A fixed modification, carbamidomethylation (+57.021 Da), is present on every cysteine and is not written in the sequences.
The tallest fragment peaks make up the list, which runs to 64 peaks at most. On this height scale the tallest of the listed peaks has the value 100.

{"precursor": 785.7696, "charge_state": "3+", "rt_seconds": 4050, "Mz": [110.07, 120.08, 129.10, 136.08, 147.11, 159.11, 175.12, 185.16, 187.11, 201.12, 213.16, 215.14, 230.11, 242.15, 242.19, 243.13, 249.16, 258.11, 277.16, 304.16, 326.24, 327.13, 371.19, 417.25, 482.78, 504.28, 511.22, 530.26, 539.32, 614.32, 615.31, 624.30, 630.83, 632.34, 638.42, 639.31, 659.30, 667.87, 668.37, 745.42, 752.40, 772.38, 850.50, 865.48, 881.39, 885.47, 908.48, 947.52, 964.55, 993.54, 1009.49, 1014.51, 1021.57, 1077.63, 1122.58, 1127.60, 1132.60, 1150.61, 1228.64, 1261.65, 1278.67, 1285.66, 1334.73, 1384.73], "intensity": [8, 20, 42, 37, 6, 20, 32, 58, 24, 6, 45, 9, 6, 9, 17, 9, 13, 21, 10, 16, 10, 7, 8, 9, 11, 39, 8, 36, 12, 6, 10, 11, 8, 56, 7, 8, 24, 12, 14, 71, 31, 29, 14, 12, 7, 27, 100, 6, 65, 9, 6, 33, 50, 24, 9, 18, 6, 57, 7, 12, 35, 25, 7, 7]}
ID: VIIKPSPDNIQELYLQSLER 0.99
Mods: none; Formula: C106H175N27O33; Monoisotopic mass: 2354.2846 Da; Precursor error: +1.0 ppm; Share of listed intensity explained: 70%; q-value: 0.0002; Measured neutral mass: 2354.287 Da
Annotated peaks: y1 at 175.12; y2 at 304.16; y3 at 417.25; y4 at 504.28; y5 at 632.34; y6 at 745.42; y7 at 908.48; y8 at 1021.57; y9 at 1150.61; y10 at 1278.67; b2 at 213.16; b3 at 326.24; b6 at 638.42; b8 at 850.50; b9 at 964.55; b9^2 at 482.78; b10 at 1077.63; b10^2 at 539.32; b12 at 1334.73; b12^2 at 667.87; y5-18 at 614.32; y5-17 at 615.31; y9-18 at 1132.60; y10-17 at 1261.65; y10-18^2 at 630.83; b9-17 at 947.52; a2 at 185.16; int. SL at 201.12; int. EL-28 at 215.14; int. QE-28 at 230.11; int. IQ at 242.15; int. IK at 242.19; int. EL at 243.13; int. LY-28 at 249.16; int. QE at 258.11; int. LY at 277.16; int. PDN at 327.13; int. IQE at 371.19; int. PSPDN at 511.22; int. PSPDNI at 624.30; immonium Y at 136.08; b12^2 iso1 at 668.37

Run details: Proteolysis was carried out with trypsin. Instrument: Orbitrap Exploris 480 (fragmentation by HCD).